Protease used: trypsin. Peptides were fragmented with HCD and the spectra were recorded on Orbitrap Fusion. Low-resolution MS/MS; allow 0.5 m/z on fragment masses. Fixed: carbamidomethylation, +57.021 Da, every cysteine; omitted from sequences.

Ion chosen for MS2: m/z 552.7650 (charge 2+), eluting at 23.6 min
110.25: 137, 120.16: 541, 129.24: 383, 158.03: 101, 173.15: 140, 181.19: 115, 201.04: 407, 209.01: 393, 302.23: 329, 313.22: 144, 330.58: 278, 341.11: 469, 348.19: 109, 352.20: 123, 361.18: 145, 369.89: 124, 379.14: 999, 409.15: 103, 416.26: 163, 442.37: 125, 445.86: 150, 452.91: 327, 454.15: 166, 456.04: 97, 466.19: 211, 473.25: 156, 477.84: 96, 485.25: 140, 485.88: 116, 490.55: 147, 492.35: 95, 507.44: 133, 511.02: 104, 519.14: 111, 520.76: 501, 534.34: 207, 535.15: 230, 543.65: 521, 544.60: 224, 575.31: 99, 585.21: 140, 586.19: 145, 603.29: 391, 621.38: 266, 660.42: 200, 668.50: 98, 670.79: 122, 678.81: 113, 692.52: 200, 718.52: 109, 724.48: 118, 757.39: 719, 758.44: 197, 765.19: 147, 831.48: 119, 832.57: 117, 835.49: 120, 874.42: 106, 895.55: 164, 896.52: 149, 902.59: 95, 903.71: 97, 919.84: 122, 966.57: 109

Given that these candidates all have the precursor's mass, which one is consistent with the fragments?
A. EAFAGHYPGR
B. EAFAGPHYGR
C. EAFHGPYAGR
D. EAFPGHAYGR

The answer is D, EAFPGHAYGR. Per candidate, the matched b and y ions number 7 for A, 6 for B, 7 for C and 10 for D.

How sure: 0.99
Annotation: 466.19 y4 | 603.29 y5 +H | 302.23 y5(2+) | 660.42 y6 +G | 757.39 y7 +P | 379.14 y7(2+) | 452.91 y8(2+) +F | 201.04 b2 +EA | 348.19 b3 +F | 173.15 a2 | 543.65 p-18(2+) | 120.16 imm(F) | 758.44 y7 13C